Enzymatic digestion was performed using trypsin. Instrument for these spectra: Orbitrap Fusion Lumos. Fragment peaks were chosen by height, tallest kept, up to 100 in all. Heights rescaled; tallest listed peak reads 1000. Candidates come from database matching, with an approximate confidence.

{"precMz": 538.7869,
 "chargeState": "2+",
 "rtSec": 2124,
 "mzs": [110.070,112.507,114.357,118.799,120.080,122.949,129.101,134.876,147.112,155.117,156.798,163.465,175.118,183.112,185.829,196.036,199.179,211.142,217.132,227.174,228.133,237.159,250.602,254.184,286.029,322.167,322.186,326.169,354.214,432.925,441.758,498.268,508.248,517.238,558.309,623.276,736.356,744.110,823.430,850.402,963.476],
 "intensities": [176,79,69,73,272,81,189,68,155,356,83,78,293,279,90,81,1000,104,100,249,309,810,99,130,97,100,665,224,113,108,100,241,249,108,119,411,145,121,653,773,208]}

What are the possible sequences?
ILNIDADFR
Certainty: 0.99

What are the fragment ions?
immonium F = 120.08 | y1 = 175.12 | a2 = 199.18 | b2 = 227.17 | internal LN = 228.13 | y2 = 322.19 | y4 = 508.25 | y5 = 623.28 | y6 = 736.36 | y7 = 850.40 | y8 = 963.48

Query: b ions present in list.
b2.

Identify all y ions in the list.
y1, y2, y4, y5, y6, y7 and y8.

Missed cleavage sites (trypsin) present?
None present.